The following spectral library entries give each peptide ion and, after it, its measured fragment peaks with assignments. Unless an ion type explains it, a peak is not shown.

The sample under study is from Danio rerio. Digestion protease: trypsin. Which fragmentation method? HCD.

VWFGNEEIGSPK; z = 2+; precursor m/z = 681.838
147.113 43 y1
159.092 256 imm(W)
205.098 20 int. FG
226.156 38 y2-H2O
244.094 20 int. NE
244.166 206 y2
258.161 499 a2
286.156 494 b2
301.115 18 int. GNE
306.161 83 int. WF-CO
319.141 21 int. FGN
331.198 85 y3
334.156 25 int. WF
370.209 82 y4-H2O
373.136 19 int. NEE
388.220 172 y4
430.156 31 int. GNEE
448.184 25 int. FGNE
483.294 21 y5-H2O
501.304 135 y5
539.262 23 y10^2
612.335 19 y6-H2O
623.791 21 y11-NH3^2
630.347 87 y6
741.380 22 y7-H2O
759.390 57 y7
873.434 94 y8
912.445 56 y9-H2O
913.430 35 y9-NH3
930.455 548 y9
1059.513 80 y10-H2O
1077.524 999 y10
1263.601 42 y11
Match probability: 99%

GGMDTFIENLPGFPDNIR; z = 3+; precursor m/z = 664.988
155.082 220 int. PG
175.120 112 y1
216.099 47 int. EN-CO
226.084 39 int. EN-H2O
228.135 59 int. NL
244.093 80 int. EN
302.151 93 int. PGF
307.668 96 y5^2
357.179 72 int. IEN
361.119 84 b4
402.247 128 y3
458.240 133 y8^2
517.275 98 y4
591.227 53 b6-H2O
614.327 668 y5
761.398 87 y6
818.418 308 y7
851.361 55 b8
915.471 999 y8
1078.501 50 b10
Match probability: 99%

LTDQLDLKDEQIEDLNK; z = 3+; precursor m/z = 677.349
187.145 999 a2
197.129 293 b2-H2O
201.124 156 int. LD-CO
215.140 682 b2
217.083 195 int. TD
227.067 186 int. DE-H2O
229.119 91 int. LD
242.187 110 int. LK
243.146 94 y2-H2O
244.094 666 int. DQ
244.129 248 y2-NH3
245.078 98 int. DE
261.156 630 y2
312.156 222 b3-H2O
330.166 108 b3
340.152 104 int. IED-H2O
345.142 301 int. TDQ
357.178 214 int. DQL
358.161 100 int. IED
374.241 428 y3
458.226 180 b4
472.204 158 int. DQLD
489.268 398 y4
600.299 142 y5-H2O
616.316 212 y10^2
618.311 582 y5
672.856 364 y11^2
686.340 130 b6
730.369 305 y12^2
731.397 331 y6
786.913 375 y13^2
842.430 443 y7-NH3
850.936 118 y14^2
859.456 156 y7
908.452 456 y15^2
958.976 445 y16^2
971.473 183 y8-NH3
988.498 188 y8
1085.515 133 y9-H2O
1086.505 300 y9-NH3
1103.526 668 y9
1231.621 379 y10
1299.647 97 b11
1344.707 155 y11
1459.732 238 y12
1572.812 97 y13
Match probability: 99%